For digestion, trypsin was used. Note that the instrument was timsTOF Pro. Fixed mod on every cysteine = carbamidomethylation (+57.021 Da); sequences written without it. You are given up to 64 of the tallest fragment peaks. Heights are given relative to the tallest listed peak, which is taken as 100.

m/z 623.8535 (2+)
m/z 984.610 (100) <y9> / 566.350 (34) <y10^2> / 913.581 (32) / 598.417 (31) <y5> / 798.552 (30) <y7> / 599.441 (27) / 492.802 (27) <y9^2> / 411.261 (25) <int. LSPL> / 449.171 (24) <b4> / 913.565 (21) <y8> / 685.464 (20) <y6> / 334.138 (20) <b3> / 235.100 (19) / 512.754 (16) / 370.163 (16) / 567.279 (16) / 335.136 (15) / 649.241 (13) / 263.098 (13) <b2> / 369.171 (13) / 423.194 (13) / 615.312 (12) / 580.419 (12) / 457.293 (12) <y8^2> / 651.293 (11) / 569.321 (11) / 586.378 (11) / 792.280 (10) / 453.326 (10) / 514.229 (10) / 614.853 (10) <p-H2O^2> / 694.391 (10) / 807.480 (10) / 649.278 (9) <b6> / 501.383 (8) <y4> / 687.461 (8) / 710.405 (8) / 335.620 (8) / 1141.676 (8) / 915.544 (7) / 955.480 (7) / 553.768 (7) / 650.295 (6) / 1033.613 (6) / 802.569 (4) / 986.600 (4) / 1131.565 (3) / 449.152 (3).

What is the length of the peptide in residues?
11 residues.

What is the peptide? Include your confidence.
DFADLSPLIKK
Match confidence: 99%
Runners-up: none close

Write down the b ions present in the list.
b2, b3, b4 and b6.

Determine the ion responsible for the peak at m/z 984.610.
At m/z 984.610 the ion is y9, which denotes the last 9 residues (ADLSPLIKK), charge 1+.

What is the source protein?
Uroporphyrinogen-III synthase (SAMN05444388_11178, A0A1M7EYF5), residues 116 to 126; number of other genes with the same peptide: 1.